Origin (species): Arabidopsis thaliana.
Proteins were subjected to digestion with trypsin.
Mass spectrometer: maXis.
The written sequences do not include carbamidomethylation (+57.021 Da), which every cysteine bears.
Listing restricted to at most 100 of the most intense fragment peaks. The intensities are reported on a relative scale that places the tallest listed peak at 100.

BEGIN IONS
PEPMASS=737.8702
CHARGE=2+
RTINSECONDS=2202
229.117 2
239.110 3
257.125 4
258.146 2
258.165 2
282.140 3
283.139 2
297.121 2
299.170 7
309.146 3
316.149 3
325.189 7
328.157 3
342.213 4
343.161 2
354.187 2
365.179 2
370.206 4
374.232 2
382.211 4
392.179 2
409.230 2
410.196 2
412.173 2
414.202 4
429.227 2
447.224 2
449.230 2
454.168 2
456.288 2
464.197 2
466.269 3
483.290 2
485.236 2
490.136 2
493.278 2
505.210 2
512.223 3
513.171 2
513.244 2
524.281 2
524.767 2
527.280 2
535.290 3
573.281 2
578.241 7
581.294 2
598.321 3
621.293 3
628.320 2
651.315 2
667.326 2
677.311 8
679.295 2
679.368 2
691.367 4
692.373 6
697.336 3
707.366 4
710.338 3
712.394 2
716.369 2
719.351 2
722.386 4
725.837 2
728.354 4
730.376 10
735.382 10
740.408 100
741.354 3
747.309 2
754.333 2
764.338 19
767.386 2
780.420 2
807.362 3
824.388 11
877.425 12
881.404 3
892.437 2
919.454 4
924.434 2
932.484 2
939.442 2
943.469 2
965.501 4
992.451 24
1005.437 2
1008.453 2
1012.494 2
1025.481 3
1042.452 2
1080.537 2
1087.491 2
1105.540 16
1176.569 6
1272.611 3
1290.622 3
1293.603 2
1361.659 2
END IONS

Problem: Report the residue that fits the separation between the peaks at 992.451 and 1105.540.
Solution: The peaks are 113.089 apart, matching leucine or isoleucine (L/I) with residue mass 113.084.

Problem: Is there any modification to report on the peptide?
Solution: No.

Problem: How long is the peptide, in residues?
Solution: Its length is 14 residues.

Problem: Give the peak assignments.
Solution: 464.197 [y4] | 578.241 [y5] | 677.311 [y6] | 764.338 [y7] | 877.425 [y8] | 992.451 [y9] | 1105.540 [y10] | 1176.569 [y11] | 1290.622 [y12] | 1361.659 [y13] | 299.170 [b3] | 370.206 [b4] | 483.290 [b5] | 598.321 [b6] | 747.309 [y7-NH3] | 1272.611 [y12-H2O] | 282.140 [b3-NH3] | 466.269 [b5-NH3] | 581.294 [b6-NH3] | 780.420 [b8-H2O] | 342.213 [a4] | 257.125 [int. ANA] | 316.149 [int. DLS]

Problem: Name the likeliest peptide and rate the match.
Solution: IANALDLSVNDDSK
Confidence in the match: 99%

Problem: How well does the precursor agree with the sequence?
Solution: Since the calculated m/z is 737.8728, the error works out to -3.6 ppm.

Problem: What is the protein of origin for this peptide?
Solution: Probable Ufm1-specific protease (At3g48380, Q9STL8), residues 407 to 420 (shared; other genes: 4).

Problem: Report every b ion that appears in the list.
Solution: b3, b4, b5 and b6.